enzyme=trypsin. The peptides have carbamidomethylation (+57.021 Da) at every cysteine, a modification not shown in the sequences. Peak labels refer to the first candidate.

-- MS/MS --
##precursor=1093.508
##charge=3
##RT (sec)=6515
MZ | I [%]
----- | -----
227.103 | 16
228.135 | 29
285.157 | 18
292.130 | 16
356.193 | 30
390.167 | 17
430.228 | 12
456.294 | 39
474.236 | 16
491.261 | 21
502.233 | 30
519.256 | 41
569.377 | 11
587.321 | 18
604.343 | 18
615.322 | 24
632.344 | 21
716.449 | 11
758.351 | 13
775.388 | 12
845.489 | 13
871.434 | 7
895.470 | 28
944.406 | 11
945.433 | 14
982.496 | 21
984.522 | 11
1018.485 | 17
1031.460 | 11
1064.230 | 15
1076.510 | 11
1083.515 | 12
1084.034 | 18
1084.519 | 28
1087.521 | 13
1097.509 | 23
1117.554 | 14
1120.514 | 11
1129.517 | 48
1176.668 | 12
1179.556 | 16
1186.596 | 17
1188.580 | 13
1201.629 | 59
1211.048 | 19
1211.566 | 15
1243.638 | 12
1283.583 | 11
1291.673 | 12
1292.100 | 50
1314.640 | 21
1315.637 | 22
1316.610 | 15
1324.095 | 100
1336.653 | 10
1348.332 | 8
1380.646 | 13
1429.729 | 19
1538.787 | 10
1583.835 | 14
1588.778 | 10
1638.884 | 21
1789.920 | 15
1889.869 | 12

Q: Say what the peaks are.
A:
ion	m/z
y4+	456.294
y5+ +L	569.377
y6+ +F	716.449
y7+ +E	845.489
y13+	1588.778
y16+ +ADD	1889.869
y16++	945.433
y18++ +GD	1031.460
y20++ +PV	1129.517
y21++ +Y	1211.048
y23++ +PE	1324.095
y24++ +I	1380.646
b2+ +NI	228.135
b3+ +G	285.157
b4+ +A	356.193
b5+ +Y	519.256
b6+ +I	632.344
y20-H2O++	1120.514
y23-CH4SO++	1292.100
b5-NH3+	502.233
b6-NH3+	615.322
a5+	491.261
a6+	604.343
prec-H2O+++	1087.521
int(PE)	227.103
int(GAY)	292.130
int(PEY)	390.167

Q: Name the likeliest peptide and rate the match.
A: NIGAYIPEYPVGDADDCADM[Oxidation]IHEFLPIAR (0.99)

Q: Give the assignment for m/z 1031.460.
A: Peak m/z 1031.460 -> y18++: the last 18 residues (GDADDCADMIHEFLPIAR), charge 2+.

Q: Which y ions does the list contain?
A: y4, y5, y6, y7, y13, y16, y18, y20, y21, y23 and y24.

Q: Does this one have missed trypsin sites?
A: None were missed.